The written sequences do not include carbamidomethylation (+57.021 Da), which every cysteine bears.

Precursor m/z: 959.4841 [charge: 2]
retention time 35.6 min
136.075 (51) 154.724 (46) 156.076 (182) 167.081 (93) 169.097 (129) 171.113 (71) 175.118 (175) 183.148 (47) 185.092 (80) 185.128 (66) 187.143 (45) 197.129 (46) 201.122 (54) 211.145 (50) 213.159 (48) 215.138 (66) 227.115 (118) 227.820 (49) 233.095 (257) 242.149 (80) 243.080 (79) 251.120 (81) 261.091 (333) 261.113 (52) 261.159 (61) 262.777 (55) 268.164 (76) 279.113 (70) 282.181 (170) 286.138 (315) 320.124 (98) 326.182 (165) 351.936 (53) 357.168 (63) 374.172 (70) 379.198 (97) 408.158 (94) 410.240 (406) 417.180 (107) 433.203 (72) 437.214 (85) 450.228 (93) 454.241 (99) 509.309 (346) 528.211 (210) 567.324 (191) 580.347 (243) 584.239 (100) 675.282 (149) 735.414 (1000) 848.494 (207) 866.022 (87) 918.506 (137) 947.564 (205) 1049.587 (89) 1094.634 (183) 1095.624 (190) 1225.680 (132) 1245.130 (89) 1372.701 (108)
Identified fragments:
  156.076 y1
  169.097 int(PA)
  171.113 int(LG)
  183.148 int(IP-CO)
  185.128 int(AL)
  211.145 int(IP)
  213.159 int(VI)
  227.115 y2
  233.095 a2
  242.149 int(LQ)
  243.080 b2-H2O
  251.120 int(FM-CO)
  261.091 b2
  279.113 int(FM)
  282.181 int(IPA)
  286.138 int(LGD)
  320.124 int(GDF)
  326.182 y3
  374.172 b3
  410.240 int(PALQ)
  417.180 int(MLGD)
  437.214 y4-NH3
  454.241 y4
  509.309 int(PALQV)
  528.211 b5-H2O
  567.324 y5
  580.347 int(PALQVA)
  675.282 b6-H2O
  735.414 y7
  848.494 y8
  947.564 y9
  1094.634 y10
  1225.680 y11
Matches:
#1 EMLGDFMFVIPALQVAH: very strong, 99%
Modified residues: none | Calculated monoisotopic mass: 1916.9529 Da | Error: +0.4 ppm | Explained intensity: 73% | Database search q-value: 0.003 | From protein: Pyrethroid hydrolase Ces2a (Ces2a, Q8QZR3) | Precursor neutral mass: 1916.954 Da | Peptide ends: one end was not made by the enzyme | Stretches of unproven order: E1-M2, G4-F6, P11-A12

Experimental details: The material is from Mus musculus. The sample: strain: C57BL/6; material: liver; health: healthy adult male; extract: tryptic and Lys-C peptides; mix: light and heavy dimethyl-labelled liver digest 1:1. Digested with trypsin. Spectra were acquired on Q Exactive.